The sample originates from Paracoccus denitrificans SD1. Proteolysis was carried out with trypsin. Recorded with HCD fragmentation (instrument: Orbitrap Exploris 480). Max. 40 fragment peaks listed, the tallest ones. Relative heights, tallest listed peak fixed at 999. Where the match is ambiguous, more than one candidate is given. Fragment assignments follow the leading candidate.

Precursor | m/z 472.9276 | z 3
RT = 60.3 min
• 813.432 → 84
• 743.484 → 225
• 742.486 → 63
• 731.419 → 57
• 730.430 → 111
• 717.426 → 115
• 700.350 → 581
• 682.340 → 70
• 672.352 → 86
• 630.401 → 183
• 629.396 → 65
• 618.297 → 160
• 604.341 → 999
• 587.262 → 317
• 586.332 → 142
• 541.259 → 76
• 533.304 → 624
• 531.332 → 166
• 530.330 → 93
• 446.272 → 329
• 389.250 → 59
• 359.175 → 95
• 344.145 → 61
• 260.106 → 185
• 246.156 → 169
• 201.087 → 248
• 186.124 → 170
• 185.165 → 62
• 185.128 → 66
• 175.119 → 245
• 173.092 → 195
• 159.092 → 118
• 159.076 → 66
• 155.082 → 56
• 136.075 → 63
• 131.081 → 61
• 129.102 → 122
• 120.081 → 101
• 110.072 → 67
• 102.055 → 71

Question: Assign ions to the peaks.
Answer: 604.341 y6, 533.304 y5, 700.350 b6, 446.272 y4, 587.262 b5, 175.119 y1, 186.124 y3-H2O²⁺, 586.332 y6-H2O, 717.426 y7, 672.352 a6, 813.432 b7, 682.340 b6-H2O, 159.076 int(AS), 185.128 int(IA), 344.145 int(LDD), 131.081 int(AS-CO), 389.250 y3

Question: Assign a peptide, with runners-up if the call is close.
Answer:
#1 DKLDDIIASGTLR (confidence 99%)